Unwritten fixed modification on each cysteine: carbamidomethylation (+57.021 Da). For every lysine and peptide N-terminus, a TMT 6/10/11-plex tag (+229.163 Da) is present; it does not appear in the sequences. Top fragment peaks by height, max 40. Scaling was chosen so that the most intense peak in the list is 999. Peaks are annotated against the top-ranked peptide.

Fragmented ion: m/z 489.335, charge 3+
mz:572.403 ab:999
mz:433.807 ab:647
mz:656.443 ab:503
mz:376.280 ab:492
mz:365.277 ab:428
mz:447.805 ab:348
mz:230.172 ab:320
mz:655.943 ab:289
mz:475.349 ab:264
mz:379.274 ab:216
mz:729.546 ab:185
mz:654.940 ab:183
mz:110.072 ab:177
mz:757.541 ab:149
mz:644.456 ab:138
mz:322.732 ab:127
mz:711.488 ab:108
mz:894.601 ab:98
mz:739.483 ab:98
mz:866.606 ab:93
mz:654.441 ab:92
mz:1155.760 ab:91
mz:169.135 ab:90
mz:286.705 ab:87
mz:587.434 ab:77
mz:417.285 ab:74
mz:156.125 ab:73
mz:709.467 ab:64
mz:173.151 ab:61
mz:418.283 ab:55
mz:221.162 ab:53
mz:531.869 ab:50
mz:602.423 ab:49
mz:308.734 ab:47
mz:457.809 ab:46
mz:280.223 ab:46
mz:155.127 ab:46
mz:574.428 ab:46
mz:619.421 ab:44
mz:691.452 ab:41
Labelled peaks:
376.28  y1 +K
475.35  y2 +V
572.40  y3 +P
286.71  y3(2+)
709.47  y4 +H
587.43  b1 +K
644.46  b2 +G
322.73  b2(2+)
757.54  b3 +L
379.27  b3(2+)
894.60  b4 +H
447.81  b4(2+)
691.45  y4-18
729.55  a3
866.61  a4
110.07  immonium H
230.17  whole tag
Peptide call: KGLHPVK
ID confidence: 99%
Chemical formula: C60[13C]12H123N14[15N]3O14; Theoretical neutral mass: 1464.9749 Da; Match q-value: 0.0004; Protein's organism: Desulfitobacterium hafniense; Precursor neutral mass: 1464.983 Da

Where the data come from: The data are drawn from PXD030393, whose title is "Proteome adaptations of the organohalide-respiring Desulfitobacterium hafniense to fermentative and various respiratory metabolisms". organism=Desulfitobacterium hafniense DCB-2. Sample details: strain: DCB-2; material: cells; extract: OFF-Gel peptide fraction; fraction: 12. For digestion, trypsin was used. The peptide ions were fragmented by HCD; the mass spectrometer was Orbitrap Fusion Lumos.